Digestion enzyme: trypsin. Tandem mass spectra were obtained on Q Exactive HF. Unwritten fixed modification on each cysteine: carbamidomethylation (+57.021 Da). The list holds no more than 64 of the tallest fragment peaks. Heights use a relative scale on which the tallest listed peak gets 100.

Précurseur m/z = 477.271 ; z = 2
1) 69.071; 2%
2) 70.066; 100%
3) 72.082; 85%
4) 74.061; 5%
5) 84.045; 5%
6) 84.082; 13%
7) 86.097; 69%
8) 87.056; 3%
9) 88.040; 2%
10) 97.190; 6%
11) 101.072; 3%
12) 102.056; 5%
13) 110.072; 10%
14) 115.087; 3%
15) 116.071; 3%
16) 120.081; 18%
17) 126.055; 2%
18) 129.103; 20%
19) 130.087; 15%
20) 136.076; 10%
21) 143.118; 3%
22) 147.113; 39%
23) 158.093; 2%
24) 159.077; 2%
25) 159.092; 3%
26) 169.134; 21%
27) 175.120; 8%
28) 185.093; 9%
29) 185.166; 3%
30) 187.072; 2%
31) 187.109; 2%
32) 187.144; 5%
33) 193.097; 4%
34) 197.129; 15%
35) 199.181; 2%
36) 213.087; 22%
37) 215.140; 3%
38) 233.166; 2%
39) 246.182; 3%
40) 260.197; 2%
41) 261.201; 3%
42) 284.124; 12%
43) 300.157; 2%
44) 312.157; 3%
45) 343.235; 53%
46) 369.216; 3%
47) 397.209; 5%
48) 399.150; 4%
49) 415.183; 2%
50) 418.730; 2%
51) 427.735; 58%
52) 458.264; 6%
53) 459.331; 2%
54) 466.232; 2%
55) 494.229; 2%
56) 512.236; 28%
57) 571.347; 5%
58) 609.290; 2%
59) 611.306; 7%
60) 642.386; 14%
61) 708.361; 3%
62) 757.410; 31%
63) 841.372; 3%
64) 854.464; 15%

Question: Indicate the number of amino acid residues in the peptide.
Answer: 8 residues in total.

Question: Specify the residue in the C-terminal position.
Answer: K, that is, lysine.

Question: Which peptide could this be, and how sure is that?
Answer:
  TIKDYSVK, probability 90%

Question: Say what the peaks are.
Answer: 72.082 is immonium V, 74.061 is a1, 84.082 is immonium K-NH3, 86.097 is immonium L/I, 88.040 is immonium D, 129.103 is y1-H2O, 130.087 is y1-NH3, 136.076 is immonium Y, 147.113 is y1, 187.144 is a2, 197.129 is b2-H2O, 215.140 is b2, 246.182 is y2, 343.235 is b3, 458.264 is b4, 494.229 is int(KDYS), 611.306 is y5, 708.361 is b6